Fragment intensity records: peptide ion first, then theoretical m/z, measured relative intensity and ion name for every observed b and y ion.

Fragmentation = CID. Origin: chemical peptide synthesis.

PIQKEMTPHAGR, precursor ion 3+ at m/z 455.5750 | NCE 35
m_z=175.119 y=20 label=y1
m_z=211.144 y=30 label=b2
m_z=220.622 y=20 label=y4^2+
m_z=269.148 y=70 label=y5^2+
m_z=303.178 y=50 label=y3
m_z=339.203 y=30 label=b3
m_z=364.194 y=40 label=b6^2+
m_z=385.192 y=30 label=y7^2+
m_z=414.718 y=20 label=b7^2+
m_z=440.236 y=120 label=y4
m_z=449.714 y=1000 label=y8^2+
m_z=513.761 y=80 label=y9^2+
m_z=531.774 y=20 label=b9^2+
m_z=537.289 y=90 label=y5
m_z=577.790 y=80 label=y10^2+
m_z=596.340 y=40 label=b5
m_z=634.332 y=40 label=y11^2+
m_z=638.337 y=10 label=y6
m_z=727.381 y=20 label=b6
m_z=828.428 y=20 label=b7

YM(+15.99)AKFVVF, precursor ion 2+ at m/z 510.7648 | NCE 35
m_z=166.086 y=470 label=y1
m_z=265.155 y=190 label=y2
m_z=311.106 y=110 label=b2
m_z=329.157 y=30 label=b5^2+
m_z=355.715 y=10 label=y6^2+
m_z=364.223 y=80 label=y3
m_z=378.691 y=70 label=b6^2+
m_z=382.143 y=70 label=b3
m_z=428.225 y=760 label=b7^2+
m_z=429.233 y=200 label=y7^2+
m_z=639.386 y=50 label=y5
m_z=657.307 y=20 label=b5
m_z=710.424 y=300 label=y6
m_z=756.375 y=450 label=b6
m_z=855.443 y=1000 label=b7
m_z=857.459 y=10 label=y7

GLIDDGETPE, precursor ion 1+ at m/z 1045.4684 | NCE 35
m_z=346.161 y=20 label=y3
m_z=399.224 y=10 label=b4
m_z=514.251 y=60 label=b5
m_z=532.225 y=20 label=y5
m_z=571.272 y=40 label=b6
m_z=647.252 y=20 label=y6
m_z=700.315 y=130 label=b7
m_z=762.279 y=20 label=y7
m_z=801.362 y=1000 label=b8
m_z=875.363 y=20 label=y8
m_z=898.415 y=20 label=b9

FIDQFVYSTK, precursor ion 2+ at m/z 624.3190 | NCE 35
m_z=248.160 y=20 label=y2
m_z=261.160 y=150 label=b2
m_z=335.193 y=130 label=y3
m_z=376.187 y=60 label=b3
m_z=494.243 y=20 label=y8^2+
m_z=498.256 y=240 label=y4
m_z=504.245 y=50 label=b4
m_z=597.324 y=150 label=y5
m_z=651.314 y=60 label=b5
m_z=744.393 y=180 label=y6
m_z=750.382 y=110 label=b6
m_z=872.451 y=110 label=y7
m_z=913.445 y=90 label=b7
m_z=987.478 y=1000 label=y8
m_z=1000.477 y=20 label=b8
m_z=1100.562 y=30 label=y9
m_z=1101.525 y=30 label=b9

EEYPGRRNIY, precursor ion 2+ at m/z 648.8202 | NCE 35
m_z=259.092 y=30 label=b2
m_z=389.720 y=10 label=y6^2+
m_z=422.156 y=20 label=b3
m_z=438.246 y=130 label=y7^2+
m_z=444.720 y=20 label=b7^2+
m_z=501.741 y=120 label=b8^2+
m_z=519.209 y=60 label=b4
m_z=519.778 y=1000 label=y8^2+
m_z=558.283 y=200 label=b9^2+
m_z=565.309 y=40 label=y4
m_z=576.230 y=30 label=b5
m_z=584.299 y=360 label=y9^2+
m_z=732.331 y=20 label=b6
m_z=875.485 y=10 label=y7

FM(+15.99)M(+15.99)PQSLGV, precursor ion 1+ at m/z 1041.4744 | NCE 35
m_z=295.111 y=10 label=b2
m_z=442.146 y=40 label=b3
m_z=600.335 y=240 label=y6
m_z=667.258 y=90 label=b5
m_z=747.371 y=120 label=y7
m_z=754.290 y=70 label=b6
m_z=867.374 y=1000 label=b7
m_z=924.395 y=170 label=b8

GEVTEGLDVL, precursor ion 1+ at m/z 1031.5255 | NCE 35
m_z=516.303 y=40 label=y5
m_z=573.251 y=10 label=b6
m_z=645.345 y=40 label=y6
m_z=686.336 y=90 label=b7
m_z=746.393 y=40 label=y7
m_z=801.362 y=140 label=b8
m_z=845.461 y=10 label=y8
m_z=900.431 y=1000 label=b9

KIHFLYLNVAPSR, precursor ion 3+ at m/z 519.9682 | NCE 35
m_z=175.119 y=40 label=y1
m_z=180.106 y=30 label=y3^2+
m_z=215.624 y=20 label=y4^2+
m_z=242.186 y=30 label=b2
m_z=262.151 y=20 label=y2
m_z=265.158 y=10 label=y5^2+
m_z=320.202 y=10 label=b5^2+
m_z=322.180 y=40 label=y6^2+
m_z=359.204 y=670 label=y3
m_z=379.245 y=110 label=b3
m_z=401.734 y=90 label=b6^2+
m_z=430.241 y=1000 label=y4
m_z=458.276 y=370 label=b7^2+
m_z=460.253 y=70 label=y8^2+
m_z=526.314 y=20 label=b4
m_z=529.309 y=280 label=y5
m_z=564.832 y=600 label=b9^2+
m_z=590.330 y=60 label=y10^2+
m_z=600.350 y=300 label=b10^2+
m_z=639.398 y=80 label=b5
m_z=643.352 y=340 label=y6
m_z=648.877 y=20 label=b11^2+
m_z=658.859 y=50 label=y11^2+
m_z=692.393 y=10 label=b12^2+
m_z=756.436 y=50 label=y7
m_z=802.461 y=100 label=b6
m_z=915.545 y=80 label=b7
m_z=919.500 y=20 label=y8
m_z=1029.588 y=40 label=b8